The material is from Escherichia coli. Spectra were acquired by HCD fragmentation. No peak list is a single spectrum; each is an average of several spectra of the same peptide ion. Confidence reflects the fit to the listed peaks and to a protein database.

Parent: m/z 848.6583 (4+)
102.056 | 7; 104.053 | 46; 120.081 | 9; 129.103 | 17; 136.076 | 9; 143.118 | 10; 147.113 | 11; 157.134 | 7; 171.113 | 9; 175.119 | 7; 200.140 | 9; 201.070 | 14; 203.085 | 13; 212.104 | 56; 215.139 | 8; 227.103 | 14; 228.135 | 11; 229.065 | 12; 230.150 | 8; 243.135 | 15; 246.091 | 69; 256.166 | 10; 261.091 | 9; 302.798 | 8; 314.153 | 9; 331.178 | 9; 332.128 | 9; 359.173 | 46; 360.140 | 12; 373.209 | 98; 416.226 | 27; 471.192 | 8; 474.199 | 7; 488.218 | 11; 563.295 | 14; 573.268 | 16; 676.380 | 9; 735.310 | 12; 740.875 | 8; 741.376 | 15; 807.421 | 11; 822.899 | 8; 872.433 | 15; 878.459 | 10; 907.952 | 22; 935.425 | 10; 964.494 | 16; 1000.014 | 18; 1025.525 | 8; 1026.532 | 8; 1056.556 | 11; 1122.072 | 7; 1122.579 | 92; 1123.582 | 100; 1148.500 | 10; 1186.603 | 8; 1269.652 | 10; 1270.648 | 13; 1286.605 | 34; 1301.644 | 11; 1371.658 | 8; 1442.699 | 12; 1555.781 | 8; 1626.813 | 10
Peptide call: MN(+0.98)LEMAVTEEMLAIAVETKPHFC(+57.02)C(+57.02)LVPEK, probable
Mods: deamidation on N2, carbamidomethylation on C23 and carbamidomethylation on C24; Matched intensity: 34%; Protein: Pyridoxine 5'-phosphate synthase (pdxJ, P0A794); Organism: Escherichia coli; Stretches of unproven order: M1-V7, T8-E9, E17-K19, P20-V26, P27-E28
Ions assigned:
- 102.056: E immonium
- 104.053: M immonium
- 120.081: F immonium
- 129.103: y1-H2O
- 147.113: y1
- 229.065: b2-H2O
- 256.166: internal-AIA
- 332.128: internal-EMA
- 360.140: internal-TEE
- 373.209: y3
- 471.192: b4-H2O
- 822.899: y13 2+
- 872.433: y14 2+
- 907.952: y15 2+
- 964.494: y16 2+
- 1000.014: y17 2+
- 1056.556: y18 2+
- 1122.072: y19 2+
- 1186.603: y20 2+
- 1286.605: y10
- 1301.644: y22 2+